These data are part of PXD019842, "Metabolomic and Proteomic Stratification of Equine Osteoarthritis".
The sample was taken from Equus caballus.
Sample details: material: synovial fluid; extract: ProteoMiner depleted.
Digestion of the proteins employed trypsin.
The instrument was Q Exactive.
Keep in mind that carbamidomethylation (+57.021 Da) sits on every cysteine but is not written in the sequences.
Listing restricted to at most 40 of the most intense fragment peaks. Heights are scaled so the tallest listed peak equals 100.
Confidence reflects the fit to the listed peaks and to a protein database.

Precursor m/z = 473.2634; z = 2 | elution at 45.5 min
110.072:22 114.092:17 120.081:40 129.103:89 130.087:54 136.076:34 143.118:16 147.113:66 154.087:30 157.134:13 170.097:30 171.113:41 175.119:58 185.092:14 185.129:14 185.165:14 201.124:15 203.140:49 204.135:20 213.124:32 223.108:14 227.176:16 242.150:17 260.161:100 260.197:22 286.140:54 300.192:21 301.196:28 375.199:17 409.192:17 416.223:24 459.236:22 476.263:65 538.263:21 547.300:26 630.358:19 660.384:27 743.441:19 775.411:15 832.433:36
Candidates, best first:
* LGDLAPGFR (prob. 0.99)
Molecular formula: C43H68N12O12; Mass error: +4.5 ppm; Share of listed intensity explained: 32%; Backbone bonds with an ion: 6 of 8; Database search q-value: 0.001; Source protein: Perilipin-4 (PLIN4, A0A3Q2LFC7); Location: 1227-1235; Organism: Equus caballus; Precursor neutral mass: 944.512 Da; Order not shown by the fragments: P6-F8
Annotation:
120.08  Imm-F
143.12  a(2)
171.11  b(2)
175.12  y(1)
286.14  b(3)
459.24  y(4)-NH3
476.26  y(4)
547.30  y(5)
660.38  y(6)
775.41  y(7)
832.43  y(8)